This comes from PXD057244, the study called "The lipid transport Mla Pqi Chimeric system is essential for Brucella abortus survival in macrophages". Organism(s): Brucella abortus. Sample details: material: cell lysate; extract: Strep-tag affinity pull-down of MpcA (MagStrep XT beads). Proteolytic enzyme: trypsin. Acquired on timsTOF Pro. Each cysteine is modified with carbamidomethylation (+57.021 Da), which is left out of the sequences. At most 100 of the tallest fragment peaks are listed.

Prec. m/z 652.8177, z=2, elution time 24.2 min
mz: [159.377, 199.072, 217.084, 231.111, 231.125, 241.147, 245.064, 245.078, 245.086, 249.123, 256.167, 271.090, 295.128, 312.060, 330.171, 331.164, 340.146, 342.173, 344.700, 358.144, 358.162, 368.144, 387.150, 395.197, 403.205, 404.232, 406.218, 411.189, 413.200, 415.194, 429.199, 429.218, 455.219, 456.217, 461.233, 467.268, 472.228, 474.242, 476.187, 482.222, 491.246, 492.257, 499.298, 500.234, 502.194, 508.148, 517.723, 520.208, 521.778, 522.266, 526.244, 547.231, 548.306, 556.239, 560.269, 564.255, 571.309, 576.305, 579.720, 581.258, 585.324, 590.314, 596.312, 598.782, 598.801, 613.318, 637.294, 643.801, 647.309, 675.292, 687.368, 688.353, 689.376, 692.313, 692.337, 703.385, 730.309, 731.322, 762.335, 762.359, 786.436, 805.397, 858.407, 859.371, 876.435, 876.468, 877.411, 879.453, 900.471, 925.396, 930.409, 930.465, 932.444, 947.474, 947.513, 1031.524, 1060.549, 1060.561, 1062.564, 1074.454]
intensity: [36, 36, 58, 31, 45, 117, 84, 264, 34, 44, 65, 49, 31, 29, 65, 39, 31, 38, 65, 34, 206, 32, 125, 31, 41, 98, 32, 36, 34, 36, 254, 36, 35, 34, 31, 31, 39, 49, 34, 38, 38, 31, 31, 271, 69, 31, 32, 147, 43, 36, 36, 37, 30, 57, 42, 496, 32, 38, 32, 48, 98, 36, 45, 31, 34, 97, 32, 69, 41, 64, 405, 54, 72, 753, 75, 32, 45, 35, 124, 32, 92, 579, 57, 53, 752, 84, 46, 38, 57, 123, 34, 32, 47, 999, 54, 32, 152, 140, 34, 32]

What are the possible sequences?
DEIAALQCTQR (firm)

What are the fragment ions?
a2 217.084, b2 245.078, int(IAA) 256.167, a3 330.171, b3-18 340.146, b3 358.162, y6(2+) 403.205, y3 404.232, b4-18 411.189, b4 429.199, y8(2+) 474.242, b5-18 482.222, b5 500.234, y9-18(2+) 521.778, y9-17(2+) 522.266, y4-17 547.231, y4 564.255, a6 585.324, b6 613.318, precursor-18(2+) 643.801, y5-17 675.292, y5 692.313, y6 805.397, y7 876.435, y8 947.474, y9 1060.561

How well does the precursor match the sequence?
Referenced to the computed m/z of 652.8168, the error is +1.4 ppm.

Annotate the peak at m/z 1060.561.
The peak at m/z 1060.561 is y9: the last 9 residues (IAALQCTQR), charge 1+.

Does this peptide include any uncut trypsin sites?
There are none.

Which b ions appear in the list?
b2, b3, b4, b5 and b6.